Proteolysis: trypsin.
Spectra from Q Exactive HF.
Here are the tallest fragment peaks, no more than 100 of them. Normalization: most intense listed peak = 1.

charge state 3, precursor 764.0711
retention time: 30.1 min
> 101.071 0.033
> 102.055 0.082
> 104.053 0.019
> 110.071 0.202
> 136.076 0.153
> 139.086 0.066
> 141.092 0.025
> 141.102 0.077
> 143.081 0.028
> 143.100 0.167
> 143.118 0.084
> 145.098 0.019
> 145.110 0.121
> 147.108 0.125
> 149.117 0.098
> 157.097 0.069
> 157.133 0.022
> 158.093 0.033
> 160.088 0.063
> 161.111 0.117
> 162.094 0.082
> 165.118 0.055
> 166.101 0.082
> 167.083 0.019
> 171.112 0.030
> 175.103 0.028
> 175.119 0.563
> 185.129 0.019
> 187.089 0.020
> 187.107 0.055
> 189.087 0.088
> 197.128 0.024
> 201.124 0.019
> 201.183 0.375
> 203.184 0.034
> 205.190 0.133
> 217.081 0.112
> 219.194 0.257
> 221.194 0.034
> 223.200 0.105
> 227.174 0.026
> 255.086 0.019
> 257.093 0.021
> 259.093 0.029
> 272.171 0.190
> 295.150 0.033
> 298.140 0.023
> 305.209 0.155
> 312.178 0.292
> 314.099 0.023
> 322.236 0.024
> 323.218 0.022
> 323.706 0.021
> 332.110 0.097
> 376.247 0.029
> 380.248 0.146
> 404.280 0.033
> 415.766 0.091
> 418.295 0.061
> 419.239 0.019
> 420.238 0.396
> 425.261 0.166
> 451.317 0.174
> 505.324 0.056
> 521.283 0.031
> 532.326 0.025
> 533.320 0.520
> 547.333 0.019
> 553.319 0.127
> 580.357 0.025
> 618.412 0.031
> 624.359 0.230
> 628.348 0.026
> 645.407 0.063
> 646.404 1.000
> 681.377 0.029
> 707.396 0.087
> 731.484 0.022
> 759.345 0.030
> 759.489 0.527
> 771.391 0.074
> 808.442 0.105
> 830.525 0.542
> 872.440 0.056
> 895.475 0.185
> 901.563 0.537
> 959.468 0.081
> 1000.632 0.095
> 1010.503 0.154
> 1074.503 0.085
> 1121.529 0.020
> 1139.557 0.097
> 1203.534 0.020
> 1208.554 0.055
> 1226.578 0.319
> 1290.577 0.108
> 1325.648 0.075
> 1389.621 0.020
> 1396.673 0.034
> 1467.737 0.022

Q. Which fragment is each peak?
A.
immonium Q	101.071
immonium E	102.055
immonium M	104.053
immonium H	110.071
internal-AA	143.081
internal-AV-CO	143.118
internal-LA-CO	157.133
y1-NH3	158.093
internal-AV	171.112
y1	175.119
internal-LA	185.129
internal-VS	187.107
internal-ST	189.087
internal-SE	217.081
internal-IL	227.174
y2-NH3	295.150
y2	312.178
internal-SED-H2O	314.099
internal-SED	332.110
b1	420.238
y3	425.261
a2	505.324
b2	533.320
y4	553.319
a3	618.412
y5	624.359
b3	646.404
y6-CH4SO	707.396
b4	759.489
y6	771.391
y7-CH4SO	808.442
b5	830.525
y7	872.440
y8-CH4SO	895.475
b6	901.563
y8	959.468
b7	1000.632
y9-CH4SO	1010.503
y9	1074.503
y10	1203.534
y11-CH4SO	1226.578
y11	1290.577
y12-CH4SO	1325.648
y12	1389.621
y13-CH4SO	1396.673

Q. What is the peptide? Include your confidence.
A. (itraq8)-DILLAAVSEDSTM(ox)AQIHR
How sure: 0.99

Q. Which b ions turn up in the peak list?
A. b1, b2, b3, b4, b5, b6 and b7.